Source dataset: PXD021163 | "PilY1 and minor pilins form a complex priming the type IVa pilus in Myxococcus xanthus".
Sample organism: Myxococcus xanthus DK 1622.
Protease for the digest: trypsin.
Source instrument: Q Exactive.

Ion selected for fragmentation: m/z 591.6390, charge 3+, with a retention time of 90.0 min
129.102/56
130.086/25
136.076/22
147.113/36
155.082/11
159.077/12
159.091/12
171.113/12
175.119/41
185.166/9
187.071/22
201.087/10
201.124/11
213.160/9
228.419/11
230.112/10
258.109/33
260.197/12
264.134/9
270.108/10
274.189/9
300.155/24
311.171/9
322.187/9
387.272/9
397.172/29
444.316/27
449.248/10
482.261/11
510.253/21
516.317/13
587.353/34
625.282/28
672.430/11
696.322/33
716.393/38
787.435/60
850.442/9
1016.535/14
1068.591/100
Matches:
#1 ADAVDTALTQAEAELVR	confident
Elemental formula: C74H125N21O29; From protein: Tetratricopeptide repeat protein (MXAN_1923, Q1DB06); Position in protein: 491-507
Peak annotations: 787.435 [y7] | 175.119 [y1] | 716.393 [y6] | 587.353 [y5] | 258.109 [b3] | 187.071 [b2] | 1016.535 [y9] | 516.317 [y4] | 159.077 [a2] | 449.248 [y8-H2O++] | 230.112 [a3] | 387.272 [y3] | 274.189 [y2]